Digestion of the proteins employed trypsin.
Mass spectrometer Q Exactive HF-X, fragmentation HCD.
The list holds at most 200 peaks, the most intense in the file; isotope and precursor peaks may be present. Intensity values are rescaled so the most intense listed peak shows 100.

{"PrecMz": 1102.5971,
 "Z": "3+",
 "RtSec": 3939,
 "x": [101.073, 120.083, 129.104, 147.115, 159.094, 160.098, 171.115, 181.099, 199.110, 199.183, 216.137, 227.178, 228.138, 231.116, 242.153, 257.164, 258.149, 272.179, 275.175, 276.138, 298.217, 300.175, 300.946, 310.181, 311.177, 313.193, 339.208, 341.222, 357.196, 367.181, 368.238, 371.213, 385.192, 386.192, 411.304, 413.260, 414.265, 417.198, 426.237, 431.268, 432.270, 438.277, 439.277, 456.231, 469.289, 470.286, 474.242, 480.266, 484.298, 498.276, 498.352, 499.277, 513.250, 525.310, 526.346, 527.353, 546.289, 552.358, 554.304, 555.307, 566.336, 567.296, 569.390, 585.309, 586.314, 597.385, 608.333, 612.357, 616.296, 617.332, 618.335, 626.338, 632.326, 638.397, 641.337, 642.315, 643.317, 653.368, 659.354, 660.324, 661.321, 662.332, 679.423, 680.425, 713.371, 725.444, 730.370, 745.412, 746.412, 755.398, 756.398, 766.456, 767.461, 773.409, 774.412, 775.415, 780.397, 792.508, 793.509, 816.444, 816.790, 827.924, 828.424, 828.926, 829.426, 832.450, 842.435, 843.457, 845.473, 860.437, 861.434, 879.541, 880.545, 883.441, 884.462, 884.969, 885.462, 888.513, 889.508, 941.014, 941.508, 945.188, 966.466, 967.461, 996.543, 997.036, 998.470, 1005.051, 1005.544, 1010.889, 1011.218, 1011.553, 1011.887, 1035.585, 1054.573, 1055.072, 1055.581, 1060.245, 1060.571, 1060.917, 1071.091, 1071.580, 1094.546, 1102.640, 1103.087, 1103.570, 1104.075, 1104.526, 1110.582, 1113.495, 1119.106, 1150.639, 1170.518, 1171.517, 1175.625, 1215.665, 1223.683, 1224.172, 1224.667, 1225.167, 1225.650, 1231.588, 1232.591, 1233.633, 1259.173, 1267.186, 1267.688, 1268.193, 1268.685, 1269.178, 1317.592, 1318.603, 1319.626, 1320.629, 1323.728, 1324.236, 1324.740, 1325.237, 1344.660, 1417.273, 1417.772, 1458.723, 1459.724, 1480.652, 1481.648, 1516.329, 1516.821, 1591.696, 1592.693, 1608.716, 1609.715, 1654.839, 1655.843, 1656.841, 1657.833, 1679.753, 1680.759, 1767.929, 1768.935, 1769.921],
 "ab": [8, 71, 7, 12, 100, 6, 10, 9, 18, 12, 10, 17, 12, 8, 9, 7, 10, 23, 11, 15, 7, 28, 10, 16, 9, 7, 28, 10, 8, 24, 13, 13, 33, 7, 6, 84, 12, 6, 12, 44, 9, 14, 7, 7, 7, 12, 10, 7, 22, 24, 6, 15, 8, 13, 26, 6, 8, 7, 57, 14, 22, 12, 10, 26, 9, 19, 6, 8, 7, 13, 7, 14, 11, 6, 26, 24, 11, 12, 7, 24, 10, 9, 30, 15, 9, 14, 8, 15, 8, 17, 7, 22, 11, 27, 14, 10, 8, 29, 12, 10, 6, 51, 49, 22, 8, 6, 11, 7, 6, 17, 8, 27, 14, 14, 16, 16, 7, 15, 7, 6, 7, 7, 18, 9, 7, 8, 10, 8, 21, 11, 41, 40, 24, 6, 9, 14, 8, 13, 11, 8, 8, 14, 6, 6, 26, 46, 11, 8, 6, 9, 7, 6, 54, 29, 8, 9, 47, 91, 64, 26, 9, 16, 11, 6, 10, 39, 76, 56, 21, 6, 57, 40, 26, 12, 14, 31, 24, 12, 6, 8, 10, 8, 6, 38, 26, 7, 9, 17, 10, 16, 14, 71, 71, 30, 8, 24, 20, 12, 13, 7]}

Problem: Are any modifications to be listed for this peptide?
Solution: None.

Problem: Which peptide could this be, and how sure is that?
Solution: GAFPTWLSPLQVQIIPVNLGAHGEYADGVQK (0.99)

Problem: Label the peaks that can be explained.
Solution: a_2 at 101.073 | imm F at 120.083 | y_1-H2O at 129.104 | y_1 at 147.115 | imm W at 159.094 | imm W isotope at 160.098 | y_4++ at 216.137 | int(LGA) at 242.153 | y_2-H2O at 257.164 | y_2-NH3 at 258.149 | y_2 at 275.175 | b_3 at 276.138 | int(PVN) at 311.177 | int(PLQ) at 339.208 | int(LQV) at 341.222 | int(PTW-H2O) at 367.181 | int(PTW) at 385.192 | int(PTW) isotope at 386.192 | int(SPLQ) at 426.237 | y_4 at 431.268 | y_4 isotope at 432.270 | int(PLQV) at 438.277 | int(PLQV) isotope at 439.277 | b_5-H2O at 456.231 | b_5 at 474.242 | int(PTWL) at 498.276 | int(PTWL) isotope at 499.277 | y_5 at 546.289 | int(PLQVQ) at 566.336 | int(PTWLS) at 585.309 | int(PTWLS) isotope at 586.314 | y_12++ at 616.296 | y_6 at 617.332 | y_6 isotope at 618.335 | a_6 at 632.326 | b_6-H2O at 642.315 | b_6-H2O isotope at 643.317 | b_6 at 660.324 | int(PLQVQI) at 679.423 | int(PLQVQI) isotope at 680.425 | a_7 at 745.412 | a_7 isotope at 746.412 | b_7-H2O at 755.398 | b_7-H2O isotope at 756.398 | b_7 at 773.409 | b_7 isotope at 774.412 | b_7 2nd isotope at 775.415 | y_7 at 780.397 | y_16++ at 827.924 | y_16++ isotope at 828.424 | y_16++ 2nd isotope at 828.926 | y_16++ 3rd isotope at 829.426 | a_8 at 832.450 | b_8-H2O at 842.435 | b_8 at 860.437 | b_8 isotope at 861.434 | y_17++ at 884.462 | y_17++ isotope at 884.969 | y_18++ at 941.014 | y_18++ isotope at 941.508 | y_9 at 966.466 | y_9 isotope at 967.461 | y_28+++ at 1010.889 | y_20++ at 1054.573 | y_20++ isotope at 1055.072 | y_20++ 2nd isotope at 1055.581 | y_23++ at 1223.683 | y_12 at 1231.588 | y_12 isotope at 1232.591 | y_24++ at 1267.186 | y_24++ isotope at 1267.688 | y_24++ 2nd isotope at 1268.193 | y_24++ 3rd isotope at 1268.685 | y_25++ at 1323.728 | y_25++ isotope at 1324.236 | y_25++ 2nd isotope at 1324.740 | y_25++ 3rd isotope at 1325.237 | y_13 at 1344.660 | y_14 at 1458.723 | y_14 isotope at 1459.724 | y_16 at 1654.839 | y_16 isotope at 1655.843 | y_16 2nd isotope at 1656.841 | y_16 3rd isotope at 1657.833 | y_17 at 1767.929 | y_17 isotope at 1768.935
Probable co-eluting peptide: LLWLAQYFGDDNQSPFYK, 2+, precursor 1103.05. Ions: b_2 at 227.178 | y_2 at 310.181 | b_3 at 413.260 | b_4 at 526.346 | y_4 at 554.304 | b_5 at 597.385 | y_5 at 641.337 | b_6 at 725.444 | y_7 at 883.441 | b_7 at 888.513 | y_8 at 998.470 | b_8 at 1035.585 | y_9 at 1113.495 | y_10 at 1170.518 | y_11 at 1317.592 | y_12 at 1480.652 | y_13 at 1608.716 | y_14 at 1679.753